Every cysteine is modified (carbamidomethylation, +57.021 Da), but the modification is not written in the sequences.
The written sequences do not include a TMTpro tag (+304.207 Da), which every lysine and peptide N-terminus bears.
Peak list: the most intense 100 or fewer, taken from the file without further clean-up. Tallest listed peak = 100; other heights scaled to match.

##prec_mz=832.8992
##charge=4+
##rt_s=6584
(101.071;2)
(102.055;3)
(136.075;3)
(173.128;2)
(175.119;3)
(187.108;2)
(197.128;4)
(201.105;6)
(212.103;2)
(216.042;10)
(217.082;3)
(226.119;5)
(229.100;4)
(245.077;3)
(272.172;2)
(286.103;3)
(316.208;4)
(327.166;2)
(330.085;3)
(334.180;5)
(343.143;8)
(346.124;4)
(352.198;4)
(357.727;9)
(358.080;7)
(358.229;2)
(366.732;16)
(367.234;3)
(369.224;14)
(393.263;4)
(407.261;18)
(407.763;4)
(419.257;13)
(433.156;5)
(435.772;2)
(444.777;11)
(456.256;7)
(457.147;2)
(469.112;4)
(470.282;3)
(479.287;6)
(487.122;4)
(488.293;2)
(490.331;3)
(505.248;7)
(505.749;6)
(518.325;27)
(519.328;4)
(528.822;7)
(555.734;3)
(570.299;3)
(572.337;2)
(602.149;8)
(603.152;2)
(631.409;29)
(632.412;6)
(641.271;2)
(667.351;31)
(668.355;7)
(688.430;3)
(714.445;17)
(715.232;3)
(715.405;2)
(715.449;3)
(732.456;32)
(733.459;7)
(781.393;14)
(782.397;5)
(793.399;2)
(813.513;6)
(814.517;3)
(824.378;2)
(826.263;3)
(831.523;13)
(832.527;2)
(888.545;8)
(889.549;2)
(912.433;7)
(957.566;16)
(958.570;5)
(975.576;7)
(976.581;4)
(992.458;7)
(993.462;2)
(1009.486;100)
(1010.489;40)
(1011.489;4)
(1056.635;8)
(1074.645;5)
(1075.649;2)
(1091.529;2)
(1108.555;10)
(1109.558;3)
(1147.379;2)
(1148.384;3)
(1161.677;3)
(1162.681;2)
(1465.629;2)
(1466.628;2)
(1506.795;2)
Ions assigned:
175.119 → y1
272.172 → y2
369.224 → y3
456.256 → y4
570.299 → y5
667.351 → y6
334.180 → y6++
781.393 → y7
912.433 → y8
1009.486 → y9
505.248 → y9++
1108.555 → y10
1465.629 → y12
419.257 → b1
518.325 → b2
631.409 → b3
732.456 → b4
888.545 → b6
975.576 → b7
1074.645 → b8
1161.677 → b9
1506.795 → b12
352.198 → y3-NH3
992.458 → y9-NH3
1091.529 → y10-NH3
714.445 → b4-H2O
813.513 → b5-H2O
957.566 → b7-H2O
1056.635 → b8-H2O
490.331 → a2
187.108 → int(SV)
197.128 → int(VP)
201.105 → int(PM-CO)
212.103 → int(NP)
217.082 → int(SE)
229.100 → int(PM)
245.077 → int(DE)
330.085 → int(NY(+79.97)-CO)
343.143 → int(PMN)
346.124 → int(SEE)
358.080 → int(NY(+79.97))
433.156 → int(SSEE)
457.147 → int(NY(+79.97)V)
469.112 → int(ENY(+79.97)-H2O)
487.122 → int(ENY(+79.97))
602.149 → int(DENY(+79.97))
641.271 → int(PMNPNS)
102.055 → imm(E)
136.075 → imm(Y)
216.042 → imm(Y(ph))
505.749 → y9++ isotope
519.328 → b2 isotope
603.152 → int(DENY(+79.97)) isotope
632.412 → b3 isotope
668.355 → y6 isotope
715.449 → b4-H2O isotope
733.459 → b4 isotope
782.397 → y7 isotope
814.517 → b5-H2O isotope
889.549 → b6 isotope
958.570 → b7-H2O isotope
976.581 → b7 isotope
993.462 → y9-NH3 isotope
1010.489 → y9 isotope
1011.489 → y9 2nd isotope
1075.649 → b8 isotope
1109.558 → y10 isotope
1162.681 → b9 isotope
1466.628 → y12 isotope
Call: NVLTVGSVSSEELDENY(+79.97)VPMNPNSPPR (confidence 99%)
Modifications: phosphorylation on Y17 | Formula: C133[13C]7H224N35[15N]2O52PS | Precursor mass error: +0.7 ppm | Intensity explained: 80% | Cleavages seen: 20 of 26 | Protein match: GRB2-associated-binding protein 1 (GAB1, Q13480) | Position in protein: 431-457 | Measured neutral mass: 3327.568 Da | Order not shown by the fragments: V5-G6, S10-E12, L13-E15, N16-Y17

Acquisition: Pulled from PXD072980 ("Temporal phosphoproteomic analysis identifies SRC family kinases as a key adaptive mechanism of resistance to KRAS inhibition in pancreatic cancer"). organism=Homo sapiens. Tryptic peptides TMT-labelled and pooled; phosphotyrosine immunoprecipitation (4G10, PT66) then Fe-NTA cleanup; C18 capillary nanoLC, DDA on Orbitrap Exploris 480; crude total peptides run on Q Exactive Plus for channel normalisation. Recorded for this sample: material: pancreatic cancer cells. Proteins were subjected to digestion with trypsin. The peptide ions were fragmented by HCD; the mass spectrometer was Orbitrap Exploris 480.